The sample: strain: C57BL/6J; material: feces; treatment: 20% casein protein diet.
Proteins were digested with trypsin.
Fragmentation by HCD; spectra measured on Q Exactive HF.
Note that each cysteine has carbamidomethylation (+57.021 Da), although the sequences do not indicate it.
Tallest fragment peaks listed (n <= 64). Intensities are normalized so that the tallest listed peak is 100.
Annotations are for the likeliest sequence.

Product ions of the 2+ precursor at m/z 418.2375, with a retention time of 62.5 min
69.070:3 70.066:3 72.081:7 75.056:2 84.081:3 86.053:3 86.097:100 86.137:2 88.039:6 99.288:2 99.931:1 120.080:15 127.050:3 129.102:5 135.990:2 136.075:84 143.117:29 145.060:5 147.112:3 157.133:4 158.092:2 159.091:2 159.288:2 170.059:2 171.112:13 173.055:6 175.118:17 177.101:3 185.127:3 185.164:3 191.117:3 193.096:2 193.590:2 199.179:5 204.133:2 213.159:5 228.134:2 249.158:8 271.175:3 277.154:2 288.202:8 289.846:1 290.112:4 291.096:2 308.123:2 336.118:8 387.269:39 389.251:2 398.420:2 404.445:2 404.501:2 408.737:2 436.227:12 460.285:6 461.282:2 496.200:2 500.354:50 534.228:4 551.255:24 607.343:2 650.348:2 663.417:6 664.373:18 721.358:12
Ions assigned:
175.118: y1 +R
288.202: y2 +L
387.269: y3 +V
500.354: y4 +L
663.417: y5 +Y
173.055: b2 +GD
336.118: b3 +Y
158.092: y1-NH3
271.175: y2-NH3
145.060: a2
308.123: a3
185.164: internal LV-CO
213.159: internal LV
249.158: internal YL-CO
277.154: internal YL
72.081: imm. V
86.097: imm. L/I
88.039: imm. D
136.075: imm. Y
Leading candidate: GDYLVLR
Certainty: low
Other possibilities: GDYIVIR (low)
Mass alone cannot separate the I and L versions.